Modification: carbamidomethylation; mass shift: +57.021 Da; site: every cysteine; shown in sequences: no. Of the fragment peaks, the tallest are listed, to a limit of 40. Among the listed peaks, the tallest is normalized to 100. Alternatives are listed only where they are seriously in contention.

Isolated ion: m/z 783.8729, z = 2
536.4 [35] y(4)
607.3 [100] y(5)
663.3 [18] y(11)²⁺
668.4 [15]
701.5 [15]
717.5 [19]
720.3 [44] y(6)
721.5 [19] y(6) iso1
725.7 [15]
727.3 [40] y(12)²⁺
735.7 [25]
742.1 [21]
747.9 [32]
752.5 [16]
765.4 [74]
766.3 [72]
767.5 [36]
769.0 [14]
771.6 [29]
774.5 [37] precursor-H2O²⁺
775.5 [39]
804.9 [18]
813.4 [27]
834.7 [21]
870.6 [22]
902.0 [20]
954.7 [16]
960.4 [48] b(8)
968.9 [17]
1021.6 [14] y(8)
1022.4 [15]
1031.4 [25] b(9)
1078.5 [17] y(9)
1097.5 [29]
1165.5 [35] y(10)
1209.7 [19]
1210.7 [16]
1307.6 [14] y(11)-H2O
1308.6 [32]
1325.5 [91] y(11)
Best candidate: IQCSGDWIAFQNK (firm, 99%)
Modified residues: only the fixed ones
Calculated monoisotopic mass: 1565.7297 Da
Bond coverage: 8 of 12
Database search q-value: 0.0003
Measured neutral mass: 1565.731 Da
Order not shown by the fragments: D6-W7, F10-K13

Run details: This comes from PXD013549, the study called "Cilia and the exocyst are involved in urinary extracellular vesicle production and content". The sample derives from Canis lupus familiaris. EVs from conditioned medium isolated by differential ultracentrifugation (143,000 x g); reduced, alkylated, trypsin-digested with deoxycholate, Strata-X cleanup; nano-LC C18 5–50% acetonitrile gradient on Orbitrap Elite. Conditions of this sample: strain: MDCK; material: extracellular vesicles from conditioned medium; medium: MEM with 5% exosome-depleted FBS; extract: ultracentrifugation pellet, tryptic digest. Cleaved with trypsin. Acquisition was done on LTQ Orbitrap Elite. Fragment m/z values are accurate only to about 0.5.